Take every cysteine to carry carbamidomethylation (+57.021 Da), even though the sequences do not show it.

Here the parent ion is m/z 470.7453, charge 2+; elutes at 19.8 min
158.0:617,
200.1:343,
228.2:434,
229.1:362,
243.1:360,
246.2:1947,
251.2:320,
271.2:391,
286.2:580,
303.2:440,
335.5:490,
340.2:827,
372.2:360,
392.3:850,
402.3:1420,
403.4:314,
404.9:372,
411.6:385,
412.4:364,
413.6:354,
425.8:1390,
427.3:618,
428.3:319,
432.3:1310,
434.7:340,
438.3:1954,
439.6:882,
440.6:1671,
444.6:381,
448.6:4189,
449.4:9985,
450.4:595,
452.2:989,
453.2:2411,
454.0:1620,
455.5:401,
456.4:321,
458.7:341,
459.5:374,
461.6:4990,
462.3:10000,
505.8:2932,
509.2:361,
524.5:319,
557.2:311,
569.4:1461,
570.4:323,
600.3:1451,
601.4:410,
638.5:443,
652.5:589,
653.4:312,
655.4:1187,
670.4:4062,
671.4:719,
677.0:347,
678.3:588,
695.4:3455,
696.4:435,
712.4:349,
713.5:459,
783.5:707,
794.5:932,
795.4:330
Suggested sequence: (+43.01)-NITHGEVK
Match probability: 85%
Chemical formula: C39H65N13O14
Theoretical neutral mass: 939.4774 Da
Explained intensity: 31%
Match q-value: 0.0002
Protein: Glycine--tRNA ligase beta subunit (glyS, P54381)
Position in protein: 39-46
Organism: Bacillus subtilis
Neutral mass: 939.476 Da
Stretches of unproven order: G5-E6
Assignments:
228.2: y(2)-18
243.1: a(2)
246.2: y(2)
271.2: b(2)
372.2: b(3)
392.3: y(7)^2
432.3: y(4)
461.6: prec-18^2
509.2: b(4)
569.4: y(5)
570.4: y(5) M+1
652.5: y(6)-18
670.4: y(6)
671.4: y(6) M+1
678.3: b(6)-17
695.4: b(6)
696.4: b(6) M+1
783.5: y(7)
794.5: b(7)
795.4: b(7) M+1

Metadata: The sample analysed here came from Bacillus subtilis subsp. subtilis str. 168. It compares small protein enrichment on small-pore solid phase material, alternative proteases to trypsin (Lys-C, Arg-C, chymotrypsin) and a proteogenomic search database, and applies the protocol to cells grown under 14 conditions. Conditions of this sample: strain: 168 trp+; material: cells; extract: Lys-C digest; method: LTQ Orbitrap Elite, CID. The protease here was trypsin. Fragmentation: CID. The fragment scans are low resolution (about ±0.5 m/z).